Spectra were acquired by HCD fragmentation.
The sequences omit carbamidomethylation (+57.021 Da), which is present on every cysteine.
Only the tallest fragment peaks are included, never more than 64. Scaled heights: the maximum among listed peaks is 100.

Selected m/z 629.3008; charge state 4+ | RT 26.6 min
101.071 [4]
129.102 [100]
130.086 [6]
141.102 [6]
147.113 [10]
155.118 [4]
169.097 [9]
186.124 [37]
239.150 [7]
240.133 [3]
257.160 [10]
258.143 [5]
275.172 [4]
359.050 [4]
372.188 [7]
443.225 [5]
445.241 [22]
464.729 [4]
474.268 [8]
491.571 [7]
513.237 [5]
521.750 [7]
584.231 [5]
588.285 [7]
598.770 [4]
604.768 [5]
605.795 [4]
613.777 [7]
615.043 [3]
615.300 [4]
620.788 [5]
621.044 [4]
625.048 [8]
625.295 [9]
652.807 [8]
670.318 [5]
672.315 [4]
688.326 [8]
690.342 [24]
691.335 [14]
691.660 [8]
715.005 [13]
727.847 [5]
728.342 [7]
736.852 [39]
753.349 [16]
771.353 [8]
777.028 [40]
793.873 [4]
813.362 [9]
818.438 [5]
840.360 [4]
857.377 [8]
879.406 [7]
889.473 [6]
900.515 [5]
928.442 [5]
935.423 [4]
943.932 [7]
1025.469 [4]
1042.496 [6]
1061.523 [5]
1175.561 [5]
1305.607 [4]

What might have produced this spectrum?
GKADAGKEGNNPAENGDAKTDQAQK
Posterior probability: 99%

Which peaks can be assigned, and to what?
101.071: imm. Q | 129.102: y1-H2O | 130.086: y1-NH3 | 147.113: y1 | 169.097: b2-NH3 | 186.124: b2 | 239.150: b3-H2O | 240.133: b3-NH3 | 257.160: b3 | 258.143: y2-NH3 | 275.172: y2 | 372.188: b4 | 443.225: b5 | 445.241: y8 2+ | 464.729: b10 2+ | 474.268: y4 | 491.571: y14 3+ | 513.237: b11-NH3 2+ | 521.750: b11 2+ | 584.231: int(PAENGD) | 588.285: y11 2+ | 605.795: b13 2+ | 615.043: y24 4+ | 615.300: y24 4+ isotope | 625.048: precursor-NH3 4+ | 625.295: precursor-NH3 4+ isotope | 652.807: y12 2+ | 670.318: b14 2+ | 672.315: y19 3+ | 688.326: y13 2+ | 690.342: y6 | 715.005: y21 3+ | 727.847: y14-H2O 2+ | 728.342: y14-NH3 2+ | 736.852: y14 2+ | 753.349: y22 3+ | 777.028: y23 3+ | 793.873: y15 2+ | 813.362: b17 2+ | 818.438: y7 | 840.360: b18-NH3 2+ | 879.406: y17 2+ | 889.473: y8 | 928.442: b10 | 935.423: y18-NH3 2+ | 943.932: y18 2+ | 1025.469: b11-NH3 | 1042.496: b11 | 1061.523: y10 | 1175.561: y11